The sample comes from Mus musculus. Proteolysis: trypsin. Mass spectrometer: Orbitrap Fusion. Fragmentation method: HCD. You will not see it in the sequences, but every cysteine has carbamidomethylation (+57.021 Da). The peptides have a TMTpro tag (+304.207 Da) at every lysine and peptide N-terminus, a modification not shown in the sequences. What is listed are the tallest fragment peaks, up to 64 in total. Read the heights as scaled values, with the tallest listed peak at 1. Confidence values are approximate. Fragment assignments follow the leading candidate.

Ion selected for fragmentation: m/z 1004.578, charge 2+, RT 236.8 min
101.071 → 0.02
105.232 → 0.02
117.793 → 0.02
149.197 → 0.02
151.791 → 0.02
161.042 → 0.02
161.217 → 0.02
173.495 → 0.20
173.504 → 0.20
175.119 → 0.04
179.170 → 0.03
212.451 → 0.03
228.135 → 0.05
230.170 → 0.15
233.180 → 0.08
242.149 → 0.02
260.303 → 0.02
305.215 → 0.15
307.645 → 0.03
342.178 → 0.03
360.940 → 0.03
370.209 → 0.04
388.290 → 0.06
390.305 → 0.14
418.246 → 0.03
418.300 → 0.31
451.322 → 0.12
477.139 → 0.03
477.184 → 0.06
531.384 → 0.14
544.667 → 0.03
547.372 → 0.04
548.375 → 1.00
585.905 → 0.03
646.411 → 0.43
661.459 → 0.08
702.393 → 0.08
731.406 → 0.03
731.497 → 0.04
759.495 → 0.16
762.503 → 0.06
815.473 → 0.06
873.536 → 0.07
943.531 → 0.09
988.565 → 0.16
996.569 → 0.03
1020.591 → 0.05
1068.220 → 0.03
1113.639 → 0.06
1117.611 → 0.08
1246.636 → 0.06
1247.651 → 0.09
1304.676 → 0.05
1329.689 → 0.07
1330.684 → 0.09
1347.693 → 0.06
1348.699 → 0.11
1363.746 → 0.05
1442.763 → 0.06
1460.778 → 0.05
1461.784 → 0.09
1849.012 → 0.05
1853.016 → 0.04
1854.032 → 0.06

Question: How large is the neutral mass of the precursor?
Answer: The neutral mass is 2007.141 Da, from (m/z − 1.00728) × 2.

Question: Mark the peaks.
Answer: 451.322 is y1 +K, 548.375 is y2 +P, 661.459 is y3 +L, 762.503 is y4 +T, 1020.591 is y6 +EE, 418.300 is b1 +L, 531.384 is b2 +L, 646.411 is b3 +D, 759.495 is b4 +I, 873.536 is b5 +N, 988.565 is b6 +D, 1117.611 is b7 +E, 1347.693 is b9 +ET, 1460.778 is b10 +L, 1329.689 is b9-H2O, 1330.684 is b9-NH3, 1442.763 is b10-H2O, 390.305 is a1, 731.497 is a4, 228.135 is IN internal, 305.215 is tag ion, 1461.784 is b10 M+1

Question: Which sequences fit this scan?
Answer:
1) LLDINDEETLPK, 0.99